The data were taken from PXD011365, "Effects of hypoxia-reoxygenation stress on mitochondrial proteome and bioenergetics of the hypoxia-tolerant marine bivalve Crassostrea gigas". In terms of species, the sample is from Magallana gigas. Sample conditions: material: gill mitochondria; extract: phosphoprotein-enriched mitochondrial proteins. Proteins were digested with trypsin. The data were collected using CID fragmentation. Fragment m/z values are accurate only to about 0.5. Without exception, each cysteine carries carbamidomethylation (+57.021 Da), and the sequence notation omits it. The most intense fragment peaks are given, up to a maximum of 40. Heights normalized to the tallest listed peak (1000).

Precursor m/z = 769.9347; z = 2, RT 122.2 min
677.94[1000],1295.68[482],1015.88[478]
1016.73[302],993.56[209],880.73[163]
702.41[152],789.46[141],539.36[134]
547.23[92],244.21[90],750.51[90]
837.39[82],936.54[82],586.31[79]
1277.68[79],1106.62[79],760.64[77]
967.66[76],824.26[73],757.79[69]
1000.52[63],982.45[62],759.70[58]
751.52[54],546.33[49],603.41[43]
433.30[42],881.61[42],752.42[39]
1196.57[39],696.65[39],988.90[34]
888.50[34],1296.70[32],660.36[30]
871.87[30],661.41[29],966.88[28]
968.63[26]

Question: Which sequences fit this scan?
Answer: GIYVIGFSYPVVPK, probability 99%

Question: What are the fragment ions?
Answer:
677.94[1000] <n/a>,1295.68[482] <b12>,1015.88[478] <n/a>
1016.73[302] <n/a>,993.56[209] <y9>,880.73[163] <n/a>
702.41[152] <y6>,789.46[141] <y7>,539.36[134] <y5>
547.23[92] <n/a>,244.21[90] <y2>,750.51[90] <b7>
837.39[82] <b8>,936.54[82] <y8>,586.31[79] <b6-NH3>
1277.68[79] <b12-H2O>,1106.62[79] <y10>,760.64[77] <n/a>
967.66[76] <n/a>,824.26[73] <n/a>,757.79[69] <n/a>
1000.52[63] <b9>,982.45[62] <b9-H2O>,759.70[58] <n/a>
751.52[54] <b7 M+1>,546.33[49] <b5>,603.41[43] <n/a>
433.30[42] <b4>,881.61[42] <n/a>,752.42[39] <n/a>
1196.57[39] <b11>,696.65[39] <n/a>,988.90[34] <n/a>
888.50[34] <n/a>,1296.70[32] <b12 M+1>,660.36[30] <n/a>
871.87[30] <n/a>,661.41[29] <n/a>,966.88[28] <n/a>
968.63[26] <n/a>

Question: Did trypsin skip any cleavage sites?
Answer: No missed cleavages.

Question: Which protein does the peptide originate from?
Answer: 2-amino-3-ketobutyrate coenzyme A ligase, mitochondrial (A0A8W8N4Y9), residues 372 to 385; the same sequence is also encoded elsewhere (other genes: 4).